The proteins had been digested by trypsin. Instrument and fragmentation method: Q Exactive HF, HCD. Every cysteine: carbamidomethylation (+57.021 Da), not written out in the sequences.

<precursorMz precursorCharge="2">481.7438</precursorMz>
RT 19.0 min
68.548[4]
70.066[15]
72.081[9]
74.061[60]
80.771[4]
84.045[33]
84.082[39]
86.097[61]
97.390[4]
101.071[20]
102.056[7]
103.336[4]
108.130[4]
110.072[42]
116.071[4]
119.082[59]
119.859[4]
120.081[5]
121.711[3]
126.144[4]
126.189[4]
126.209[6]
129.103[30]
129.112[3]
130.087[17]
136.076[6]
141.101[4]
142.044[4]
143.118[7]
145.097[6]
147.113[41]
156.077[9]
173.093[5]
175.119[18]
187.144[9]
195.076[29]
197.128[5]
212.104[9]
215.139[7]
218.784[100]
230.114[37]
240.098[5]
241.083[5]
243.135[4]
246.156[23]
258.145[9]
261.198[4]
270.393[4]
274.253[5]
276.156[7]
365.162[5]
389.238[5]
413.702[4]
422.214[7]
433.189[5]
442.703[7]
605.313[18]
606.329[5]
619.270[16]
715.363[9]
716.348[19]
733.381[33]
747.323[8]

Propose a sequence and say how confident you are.
TQQSELEK, probability 99%

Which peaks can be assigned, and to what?
y1 +K	147.113
y2 +E	276.156
y3 +L	389.238
y5 +SE	605.313
y6 +Q	733.381
b2 +TQ	230.114
y1-H2O	129.103
y1-NH3	130.087
y2-H2O	258.145
y6-H2O	715.363
y6-NH3	716.348
y7-H2O²⁺	422.214
b2-H2O	212.104
a1	74.061
imm. E-H2O	84.045
imm. K-NH3	84.082
imm. L/I	86.097
imm. Q	101.071
imm. E	102.056

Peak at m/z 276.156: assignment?
The ion y2 accounts for m/z 276.156: the last 2 residues (EK), charge 1+.